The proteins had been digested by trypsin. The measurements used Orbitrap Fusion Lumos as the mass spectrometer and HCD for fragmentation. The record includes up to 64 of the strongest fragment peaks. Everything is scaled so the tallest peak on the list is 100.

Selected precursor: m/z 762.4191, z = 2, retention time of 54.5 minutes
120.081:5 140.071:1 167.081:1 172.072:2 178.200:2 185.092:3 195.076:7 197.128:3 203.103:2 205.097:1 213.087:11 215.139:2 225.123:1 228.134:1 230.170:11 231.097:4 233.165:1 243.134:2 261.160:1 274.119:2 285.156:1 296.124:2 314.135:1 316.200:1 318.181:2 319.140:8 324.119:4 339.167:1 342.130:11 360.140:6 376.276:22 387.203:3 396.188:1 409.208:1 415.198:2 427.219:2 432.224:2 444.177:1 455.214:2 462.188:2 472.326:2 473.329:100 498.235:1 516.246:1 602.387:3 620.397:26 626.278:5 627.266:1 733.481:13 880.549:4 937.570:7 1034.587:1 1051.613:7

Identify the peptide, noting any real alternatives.
- ETEINGFLFPK[+229.1629] (prob. 0.99)

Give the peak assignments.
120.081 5 immonium F
140.071 1 ?
167.081 1 ?
172.072 2 NG internal
178.200 2 ?
185.092 3 ?
195.076 7 ?
197.128 3 ?
203.103 2 a2
205.097 1 GF internal
213.087 11 b2-H2O
215.139 2 EI-CO internal
225.123 1 EI-H2O internal
228.134 1 IN internal
230.170 11 cleaved tag
231.097 4 b2
233.165 1 FL-CO internal
243.134 2 EI internal
261.160 1 FL internal
274.119 2 ?
285.156 1 ING internal
296.124 2 ?
314.135 1 ?
316.200 1 ?
318.181 2 GFL internal
319.140 8 NGF internal
324.119 4 ?
339.167 1 ?
342.130 11 b3-H2O
360.140 6 b3
376.276 22 y1
387.203 3 ?
396.188 1 ?
409.208 1 ?
415.198 2 ?
427.219 2 ?
432.224 2 INGF internal
444.177 1 ?
455.214 2 b4-H2O
462.188 2 ?
472.326 2 ?
473.329 100 y2
498.235 1 ?
516.246 1 ?
602.387 3 y3-H2O
620.397 26 y3
626.278 5 b6-H2O
627.266 1 b6-NH3
733.481 13 y4
880.549 4 y5
937.570 7 y6
1034.587 1 y7-NH3
1051.613 7 y7

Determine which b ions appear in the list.
b2 and b3.

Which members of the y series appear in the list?
y1, y2, y3, y4, y5, y6 and y7.

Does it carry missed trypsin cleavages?
The peptide contains none.